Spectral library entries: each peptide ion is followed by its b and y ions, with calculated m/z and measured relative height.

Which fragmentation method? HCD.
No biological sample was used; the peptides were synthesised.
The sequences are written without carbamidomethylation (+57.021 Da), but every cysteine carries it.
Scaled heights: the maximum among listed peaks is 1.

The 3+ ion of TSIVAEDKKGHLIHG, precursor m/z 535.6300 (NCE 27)
652.359[1.000] "y12 2+", 602.825[0.662] "y11 2+",
708.902[0.621] "y13 2+", 189.087[0.252] "b2",
752.418[0.195] "y14 2+", 213.098[0.194] "y2",
302.171[0.118] "b3", 445.272[0.109] "y8 2+",
567.307[0.095] "y10 2+", 515.282[0.094] "b10 2+",
502.785[0.063] "y9 2+", 633.347[0.051] "y6",
401.239[0.047] "b4", 696.896[0.031] "b13 2+",
326.182[0.030] "y3", 761.442[0.029] "y7",
439.266[0.019] "y4", 317.177[0.017] "y6 2+",
889.537[0.017] "y8", 576.325[0.014] "y5",
381.224[0.014] "y7 2+", 716.346[0.012] "b7",
1004.564[0.011] "y9", 472.277[0.008] "b5",
1133.606[0.008] "y10", 640.354[0.007] "b12 2+",
583.812[0.007] "b11 2+", 288.666[0.006] "y5 2+",
486.772[0.005] "b9 2+"

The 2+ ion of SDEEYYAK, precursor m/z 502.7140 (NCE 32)
203.066[1.000] "b2", 802.362[0.958] "y6",
218.150[0.688] "y2", 544.277[0.682] "y4",
381.213[0.593] "y3", 673.319[0.535] "y5",
147.113[0.446] "y1", 917.389[0.324] "y7",
332.109[0.173] "b3", 461.151[0.060] "b4",
272.642[0.033] "y4 2+", 624.215[0.019] "b5"

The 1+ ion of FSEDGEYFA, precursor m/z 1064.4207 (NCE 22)
828.305[1.000] "b7", 975.373[0.771] "b8",
665.241[0.584] "b6", 479.177[0.132] "b4",
830.320[0.109] "y7", 701.278[0.079] "y6",
400.187[0.069] "y3", 586.251[0.058] "y5",
536.199[0.052] "b5", 237.123[0.036] "y2",
529.229[0.031] "y4", 917.352[0.028] "y8",
364.150[0.026] "b3", 235.108[0.017] "b2"

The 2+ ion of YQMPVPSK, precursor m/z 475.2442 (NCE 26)
658.359[1.000] "y6", 292.129[0.979] "b2",
331.198[0.912] "y3", 527.319[0.617] "y5",
423.170[0.096] "b3", 786.418[0.081] "y7",
430.266[0.045] "y4", 147.113[0.044] "y1",
234.145[0.042] "y2", 619.291[0.027] "b5",
329.683[0.021] "y6 2+", 393.713[0.020] "y7 2+",
264.163[0.020] "y5 2+", 520.222[0.007] "b4"

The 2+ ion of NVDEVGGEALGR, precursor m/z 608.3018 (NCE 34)
659.347[1.000] "y7", 758.416[0.405] "y8",
1002.485[0.300] "y10", 175.119[0.185] "y1",
329.146[0.176] "b3", 214.119[0.167] "b2",
887.458[0.150] "y9", 602.326[0.143] "y6",
458.188[0.133] "b4", 416.262[0.115] "y4",
232.140[0.087] "y2", 345.224[0.035] "y3",
545.304[0.026] "y5", 984.463[0.017] "b10",
1101.553[0.011] "y11", 379.711[0.007] "y8 2+"

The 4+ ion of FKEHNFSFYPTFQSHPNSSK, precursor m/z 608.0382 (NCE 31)
615.299[1.000] "y11 2+", 532.273[0.244] "y5",
410.535[0.229] "y11 3+", 566.773[0.156] "y10 2+",
600.777[0.154] "b9 2+", 519.246[0.149] "b8 2+",
696.831[0.138] "y12 2+", 756.363[0.127] "y7",
1037.484[0.126] "b8", 516.249[0.122] "y9 2+",
147.113[0.100] "y1", 445.711[0.093] "b7 2+",
1031.490[0.080] "y9", 669.331[0.076] "y6",
1200.547[0.065] "b9", 656.315[0.062] "b5",
770.365[0.061] "y13 2+", 890.416[0.058] "b7",
1229.591[0.049] "y11", 761.359[0.048] "y19 3+",
402.195[0.048] "b6 2+", 464.890[0.046] "y12 3+",
884.422[0.044] "y8", 328.661[0.039] "b5 2+",
813.881[0.036] "y14 2+", 321.177[0.032] "y3",
803.383[0.030] "b6", 1132.538[0.028] "y10",
234.145[0.025] "y2", 542.272[0.022] "b4",
699.828[0.022] "b11 2+"

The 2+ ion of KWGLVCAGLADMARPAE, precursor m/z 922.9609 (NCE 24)
765.874[1.000] "y15 2+", 674.329[0.903] "y6",
584.355[0.815] "b5", 860.393[0.690] "y8",
1030.499[0.433] "y10", 1261.566[0.426] "y12",
815.423[0.407] "b7", 315.182[0.330] "b2",
485.287[0.316] "b4", 765.389[0.311] "b14 2+",
148.060[0.287] "y1", 789.356[0.280] "y7",
1101.536[0.264] "y11", 316.150[0.227] "y3",
472.251[0.211] "y4", 1171.593[0.203] "b11"